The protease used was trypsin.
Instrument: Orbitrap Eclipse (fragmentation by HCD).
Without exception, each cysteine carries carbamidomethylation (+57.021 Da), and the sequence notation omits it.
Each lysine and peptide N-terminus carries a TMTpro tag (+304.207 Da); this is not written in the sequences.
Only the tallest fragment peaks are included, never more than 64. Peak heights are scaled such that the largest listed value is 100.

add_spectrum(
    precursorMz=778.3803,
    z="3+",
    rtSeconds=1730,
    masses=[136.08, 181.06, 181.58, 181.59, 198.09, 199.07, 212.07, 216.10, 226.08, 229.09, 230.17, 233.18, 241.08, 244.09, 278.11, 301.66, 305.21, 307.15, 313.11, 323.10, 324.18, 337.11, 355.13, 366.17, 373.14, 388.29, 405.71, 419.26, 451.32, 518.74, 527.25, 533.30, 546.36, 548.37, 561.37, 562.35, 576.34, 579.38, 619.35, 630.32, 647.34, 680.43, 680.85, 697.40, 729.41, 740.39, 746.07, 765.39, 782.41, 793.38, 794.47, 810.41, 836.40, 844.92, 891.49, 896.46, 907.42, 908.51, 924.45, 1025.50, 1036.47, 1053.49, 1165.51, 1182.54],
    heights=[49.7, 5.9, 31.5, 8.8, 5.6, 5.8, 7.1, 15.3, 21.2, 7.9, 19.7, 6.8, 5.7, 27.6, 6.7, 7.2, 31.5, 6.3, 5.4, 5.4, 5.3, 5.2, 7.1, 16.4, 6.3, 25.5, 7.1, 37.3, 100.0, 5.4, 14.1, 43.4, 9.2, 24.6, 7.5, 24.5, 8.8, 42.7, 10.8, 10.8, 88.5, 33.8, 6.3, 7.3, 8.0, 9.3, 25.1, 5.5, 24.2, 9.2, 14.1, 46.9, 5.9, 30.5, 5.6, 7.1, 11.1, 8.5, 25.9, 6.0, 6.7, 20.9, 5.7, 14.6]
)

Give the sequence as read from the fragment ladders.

Taking the precursor at m/z 778.3803 with its charge of 3+, we get a neutral mass of 2332.119 Da.

y ions read from the C-terminal end; the starting point is water plus a proton (19.018):
y1 451.32: +432.30 = K(+304.21)
y2 579.38: +128.06 = Q
y3 680.43: +101.05 = T
y4 794.47: +114.04 = N
y5 908.51: +114.04 = N
Interval from the last y ion to the full peptide (MH+): 1424.62 = a gap of unknown composition

The b series goes from the N-terminus, and its starting value is a proton (1.007):
b1 419.26: +418.25 = N with the terminal +304.21
b2 533.30: +114.04 = N
b3 647.34: +114.04 = N
b4 810.41: +163.07 = Y
b5 924.45: +114.04 = N
b6 1053.49: +129.04 = E
b7 1182.54: +129.05 = E

Across the two ladders, b 1182.54 to the complement of y 908.51: 243.08 = possibly D + Q, or E + N, or G + W

Partial sequence: NNNYNEE<243.08>NNTQK.

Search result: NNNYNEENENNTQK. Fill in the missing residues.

- NE: calculated 243.086, observed 243.08
Total: 2332.118 Da calculated, 2332.119 Da from the precursor.

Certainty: 99%
Matched peaks:
- y1, 451.32
- y2, 579.38
- y3, 680.43
- y4, 794.47
- y5, 908.51
- b1, 419.26
- b2, 533.30
- b3, 647.34
- b4, 810.41
- b5, 924.45
- b6, 1053.49
- b7, 1182.54
- y2-H2O, 561.37
- y2-NH3, 562.35
- y5-NH3, 891.49
- b3-NH3, 630.32
- b4-NH3, 793.38
- b5-NH3, 907.42
- b6-NH3, 1036.47
- b7-NH3, 1165.51
- a3, 619.35
- a4, 782.41
- a5, 896.46
- a6, 1025.50
- int NT-H2O, 198.09
- int NT, 216.10
- int NE-H2O, 226.08
- int NN, 229.09
- int NE, 244.09
- int NY, 278.11
- int NEE-H2O, 355.13
- int NEE, 373.14
- imm Y, 136.08
- intact tag, 305.21